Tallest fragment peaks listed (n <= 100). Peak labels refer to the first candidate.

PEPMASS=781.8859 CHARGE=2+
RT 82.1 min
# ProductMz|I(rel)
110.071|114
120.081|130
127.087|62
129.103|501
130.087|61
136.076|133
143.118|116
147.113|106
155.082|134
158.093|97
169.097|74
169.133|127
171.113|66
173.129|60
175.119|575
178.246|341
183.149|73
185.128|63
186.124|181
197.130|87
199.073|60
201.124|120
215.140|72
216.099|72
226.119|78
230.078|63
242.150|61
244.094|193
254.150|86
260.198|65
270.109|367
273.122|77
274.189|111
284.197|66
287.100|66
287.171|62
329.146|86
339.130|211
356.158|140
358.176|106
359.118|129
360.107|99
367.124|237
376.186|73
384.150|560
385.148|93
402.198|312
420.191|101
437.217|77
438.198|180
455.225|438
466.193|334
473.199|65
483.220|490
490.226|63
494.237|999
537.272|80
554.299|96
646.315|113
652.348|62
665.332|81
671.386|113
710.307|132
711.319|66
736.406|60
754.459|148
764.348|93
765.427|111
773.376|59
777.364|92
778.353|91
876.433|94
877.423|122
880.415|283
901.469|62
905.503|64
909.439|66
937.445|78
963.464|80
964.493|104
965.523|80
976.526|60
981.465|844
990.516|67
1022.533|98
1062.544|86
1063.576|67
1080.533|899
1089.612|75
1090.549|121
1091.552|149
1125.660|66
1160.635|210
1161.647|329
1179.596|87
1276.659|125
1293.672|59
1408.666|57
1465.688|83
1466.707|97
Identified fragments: 175.119 [y1], 437.217 [y3], 494.237 [y4], 710.307 [y6], 880.415 [y8], 981.465 [y9], 1080.533 [y10], 1179.596 [y11], 1408.666 [y13], 1465.688 [y14], 155.082 [b2], 270.109 [b3], 384.150 [b4], 483.220 [b5], 158.093 [y1-NH3], 273.122 [y2-NH3], 420.191 [y3-NH3], 963.464 [y9-H2O], 367.124 [b4-NH3], 466.193 [b5-NH3], 665.332 [b7-H2O], 127.087 [a2], 356.158 [a4], 455.225 [a5], 143.118 [VA-CO internal], 171.113 [VA internal], 173.129 [VT-CO internal], 201.124 [VT internal], 230.078 [DN internal], 287.100 [GDN internal], 329.146 [DNV internal], 120.081 [imm. F]
Candidate sequences:
* PGDNVVTVATDGFDR, probability 0.90
PTMs: none | Chemical formula: C66H103N19O25 | Matched intensity: 51% | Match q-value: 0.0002 | Neutral mass: 1561.757 Da | Order not fixed by the main ion series: V8-A9, T10-D11, F13-D14

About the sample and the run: organism=Moorella thermoacetica ATCC 39073. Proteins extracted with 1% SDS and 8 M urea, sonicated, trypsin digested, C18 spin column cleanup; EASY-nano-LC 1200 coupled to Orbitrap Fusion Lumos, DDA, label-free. Conditions of this sample: strain: ATCC 39073. Peptides were generated by digestion with trypsin. Fragmentation was carried out by HCD, with Orbitrap Fusion Lumos as the instrument.